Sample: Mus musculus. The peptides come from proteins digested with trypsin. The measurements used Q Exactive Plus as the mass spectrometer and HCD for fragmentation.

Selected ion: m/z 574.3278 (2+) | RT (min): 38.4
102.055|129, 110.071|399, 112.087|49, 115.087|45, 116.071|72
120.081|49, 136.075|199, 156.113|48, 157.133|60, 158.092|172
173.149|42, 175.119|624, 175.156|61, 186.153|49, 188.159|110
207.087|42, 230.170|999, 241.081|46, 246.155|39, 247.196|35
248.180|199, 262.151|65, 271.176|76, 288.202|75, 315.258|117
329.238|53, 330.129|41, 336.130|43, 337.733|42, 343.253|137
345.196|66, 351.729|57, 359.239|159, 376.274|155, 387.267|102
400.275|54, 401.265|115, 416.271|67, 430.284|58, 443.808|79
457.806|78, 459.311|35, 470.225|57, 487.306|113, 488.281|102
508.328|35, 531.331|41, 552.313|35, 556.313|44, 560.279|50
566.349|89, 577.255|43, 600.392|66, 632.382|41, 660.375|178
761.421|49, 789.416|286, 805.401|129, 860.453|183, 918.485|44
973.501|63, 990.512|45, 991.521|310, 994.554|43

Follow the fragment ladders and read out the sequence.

Precursor neutral mass is 1146.641 Da (m/z 574.3278, charge state 2+).

For the y series, read from the C-terminus and start from water plus a proton (19.018):
y1 175.119: +156.101 = R
y2 288.202: +113.083 = L/I
y3 359.239: +71.037 = A
y4 488.281: +129.042 = E
y? 805.401: +317.120 = a gap, perhaps M + W
Final y -> MH+: 342.25 = L/I with the terminal +229.16

b-ion series, N-terminus onward, starting at 1.007 (a proton):
b1 343.253: +342.246 = L/I with the terminal +229.16
b2 430.284: +87.031 = S
b3 531.331: +101.047 = T
b4 660.375: +129.044 = E
b5 789.416: +129.041 = E
b6 860.453: +71.037 = A
Last b ion to whole peptide (MH+, less water): 269.18 = a gap, perhaps L/I + R

The matched peptide reads [TMT6plex]-ISTEEAIR and has a calculated mass of 1146.645 Da. The mass differences alone cannot distinguish L from I.

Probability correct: 0.99
Fragment assignments:
| m/z | ion |
|---|---|
| 230.170 | tag ion |
| 175.119 | y1 |
| 789.416 | b5 |
| 860.453 | b6 |
| 660.375 | b4 |
| 158.092 | y1-17 |
| 359.239 | y3 |
| 343.253 | b1 |
| 805.401 | y7 |
| 102.055 | Imm-E |
| 315.258 | a1 |
| 488.281 | y4 |
| 271.176 | y2-17 |
| 288.202 | y2 |
| 430.284 | b2 |
| 112.087 | Imm-R-17 |
| 761.421 | a5 |
| 632.382 | a4 |
| 531.331 | b3 |
| 330.129 | internal EEA |